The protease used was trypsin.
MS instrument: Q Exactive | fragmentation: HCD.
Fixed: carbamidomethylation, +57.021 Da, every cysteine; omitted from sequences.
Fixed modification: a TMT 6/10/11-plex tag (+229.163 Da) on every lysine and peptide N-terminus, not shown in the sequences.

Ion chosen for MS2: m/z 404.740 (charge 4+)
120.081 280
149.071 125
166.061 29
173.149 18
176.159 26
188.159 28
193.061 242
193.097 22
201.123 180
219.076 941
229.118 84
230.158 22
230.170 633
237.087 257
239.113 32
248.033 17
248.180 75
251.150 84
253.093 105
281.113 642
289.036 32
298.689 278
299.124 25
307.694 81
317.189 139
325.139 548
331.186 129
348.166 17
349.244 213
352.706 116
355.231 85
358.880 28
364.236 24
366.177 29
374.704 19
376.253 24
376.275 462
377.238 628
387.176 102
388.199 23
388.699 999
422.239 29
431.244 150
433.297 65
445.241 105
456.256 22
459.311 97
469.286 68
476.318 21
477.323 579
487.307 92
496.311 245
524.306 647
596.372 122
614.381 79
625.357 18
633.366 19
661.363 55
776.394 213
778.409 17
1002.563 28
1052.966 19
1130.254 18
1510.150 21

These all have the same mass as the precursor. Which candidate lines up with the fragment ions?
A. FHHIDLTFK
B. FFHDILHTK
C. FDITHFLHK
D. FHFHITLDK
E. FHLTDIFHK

Choose B, FFHDILHTK. The matched b and y ions number 2 for A, 13 for B, 3 for C, 5 for D and 3 for E.

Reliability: 0.99
Identified fragments: 388.699 is b4++, 524.306 is b2, 230.170 is tag ion, 377.238 is b1, 477.323 is y2, 376.275 is y1, 120.081 is imm(F), 298.689 is y3-H2O++, 496.311 is a2, 349.244 is a1, 776.394 is b4, 201.123 is internal DI-CO, 331.186 is b3++, 596.372 is y3-H2O, 445.241 is b5++, 253.093 is internal HD, 459.311 is y2-H2O, 355.231 is y4-H2O++, 251.150 is internal LH, 229.118 is internal DI, 307.694 is y3++, 614.381 is y3, 469.286 is y6-H2O++, 661.363 is b3, 239.113 is internal HT, 366.177 is internal HDI, 1002.563 is b6, 364.236 is y4++, 230.158 is y2-H2O++, 633.366 is a3